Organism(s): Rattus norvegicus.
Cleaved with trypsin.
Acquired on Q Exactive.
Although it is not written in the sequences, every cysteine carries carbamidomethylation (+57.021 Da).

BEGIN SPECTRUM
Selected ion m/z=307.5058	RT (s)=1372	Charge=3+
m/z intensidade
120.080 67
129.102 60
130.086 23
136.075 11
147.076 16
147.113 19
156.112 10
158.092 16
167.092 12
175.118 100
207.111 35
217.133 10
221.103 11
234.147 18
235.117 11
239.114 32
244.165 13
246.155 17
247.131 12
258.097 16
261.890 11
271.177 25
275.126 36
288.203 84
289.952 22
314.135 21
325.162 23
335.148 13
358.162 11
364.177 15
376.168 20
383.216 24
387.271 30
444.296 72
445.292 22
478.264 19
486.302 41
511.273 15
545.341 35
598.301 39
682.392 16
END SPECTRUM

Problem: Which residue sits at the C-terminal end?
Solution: R, that is, arginine.

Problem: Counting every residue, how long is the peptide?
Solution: Its length is 8 residues.

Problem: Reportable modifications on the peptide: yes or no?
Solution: No modifications to list.

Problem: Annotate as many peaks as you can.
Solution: 158.092 [y_1-NH3], 175.118 [y_1], 221.103 [b_2-H2O], 239.114 [b_2], 247.131 [int HH-CO], 271.177 [y_2-NH3], 275.126 [int HH], 288.203 [y_2], 358.162 [b_3-H2O], 376.168 [b_3], 387.271 [y_3], 444.296 [y_4], 545.341 [y_5], 682.392 [y_6]

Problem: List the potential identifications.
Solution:
1. THHTGVIR [0.99]